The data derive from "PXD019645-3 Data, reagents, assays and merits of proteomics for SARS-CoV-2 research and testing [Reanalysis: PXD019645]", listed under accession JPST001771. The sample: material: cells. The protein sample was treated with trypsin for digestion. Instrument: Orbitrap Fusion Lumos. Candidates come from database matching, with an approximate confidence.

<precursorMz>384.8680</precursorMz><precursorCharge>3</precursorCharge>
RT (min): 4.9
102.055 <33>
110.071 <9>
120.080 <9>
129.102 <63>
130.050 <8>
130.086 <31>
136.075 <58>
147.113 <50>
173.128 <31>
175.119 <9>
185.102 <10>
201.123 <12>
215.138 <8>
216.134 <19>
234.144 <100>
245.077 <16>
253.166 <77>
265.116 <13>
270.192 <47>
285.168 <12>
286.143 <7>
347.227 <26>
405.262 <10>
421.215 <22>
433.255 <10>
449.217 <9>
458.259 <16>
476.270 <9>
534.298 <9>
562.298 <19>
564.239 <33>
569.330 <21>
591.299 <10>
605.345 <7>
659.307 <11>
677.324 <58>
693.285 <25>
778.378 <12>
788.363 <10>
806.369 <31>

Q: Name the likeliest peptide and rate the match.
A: IRYEDEISK (confidence 99%)

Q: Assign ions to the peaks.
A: y1 +K at 147.113 | y2 +S at 234.144 | y3 +I at 347.227 | y4 +E at 476.270 | y5 +D at 591.299 | b2 +IR at 270.192 | b3 +Y at 433.255 | b4 +E at 562.298 | b5 +D at 677.324 | b6 +E at 806.369 | y1-18 at 129.102 | y1-17 at 130.086 | y2-18 at 216.134 | y4-18 at 458.259 | b2-17 at 253.166 | b5-18 at 659.307 | b6-18 at 788.363 | a3 at 405.262 | a4 at 534.298 | internal IS-28 at 173.128 | internal IS at 201.123 | internal ED at 245.077 | internal RYE at 449.217 | internal RYED at 564.239 | immonium E at 102.055 | immonium Y at 136.075

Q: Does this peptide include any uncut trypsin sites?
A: Number missed: 1, directly after R2.

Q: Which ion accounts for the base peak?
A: You are looking at y2 at m/z 234.144, which corresponds to the last 2 residues (SK), charge 1+.

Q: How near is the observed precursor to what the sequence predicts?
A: Against the calculated m/z of 384.8680, the error is -0.1 ppm.

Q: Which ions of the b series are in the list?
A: b2, b3, b4, b5 and b6.